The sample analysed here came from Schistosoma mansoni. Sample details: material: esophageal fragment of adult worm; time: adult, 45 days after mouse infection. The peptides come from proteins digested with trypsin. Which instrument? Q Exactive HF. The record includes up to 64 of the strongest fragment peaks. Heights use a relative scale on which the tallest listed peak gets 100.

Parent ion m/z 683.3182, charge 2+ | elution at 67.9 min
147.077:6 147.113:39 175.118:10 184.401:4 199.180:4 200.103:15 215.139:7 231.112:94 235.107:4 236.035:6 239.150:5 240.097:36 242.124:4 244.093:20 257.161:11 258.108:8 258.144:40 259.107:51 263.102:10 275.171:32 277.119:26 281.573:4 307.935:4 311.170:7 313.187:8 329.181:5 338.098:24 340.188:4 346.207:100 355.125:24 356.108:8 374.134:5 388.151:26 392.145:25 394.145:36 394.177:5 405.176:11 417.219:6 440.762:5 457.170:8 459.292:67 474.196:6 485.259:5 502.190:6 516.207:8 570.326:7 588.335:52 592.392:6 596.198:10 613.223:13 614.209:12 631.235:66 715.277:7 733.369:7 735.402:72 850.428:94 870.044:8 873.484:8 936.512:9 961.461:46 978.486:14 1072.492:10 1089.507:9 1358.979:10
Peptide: (-17.03)-QFEQDFEIAQK
Chance of being right: 99%
Calculated mass: 1364.6248 Da; Error: -2.2 ppm; Matched intensity: 78%; Bond coverage: 9 of 10; Source protein: Putative membrane traffic protein (G4V9S3); Position in protein: 135-145; Organism: Schistosoma mansoni; Order not shown by the fragments: Q1-F2
Assignments: y1 +K at 147.113, y2 +Q at 275.171, y3 +A at 346.207, y4 +I at 459.292, y5 +E at 588.335, y6 +F at 735.402, y7 +D at 850.428, y8 +Q at 978.486, b2 +(-17.03)-QF at 259.107, b3 +E at 388.151, b4 +Q at 516.207, b5 +D at 631.235, y2-H2O at 257.161, y2-NH3 at 258.144, y3-NH3 at 329.181, y5-H2O at 570.326, y8-NH3 at 961.461, b5-H2O at 613.223, b5-NH3 at 614.209, a2 at 231.112, internal AQ at 200.103, internal DF-CO at 235.107, internal EQ-H2O at 240.097, internal QD at 244.093, internal EQ at 258.108, internal DF at 263.102, internal FE at 277.119, internal IAQ at 313.187, internal DFE-H2O at 374.134, internal DFE at 392.145, internal FEQ at 405.176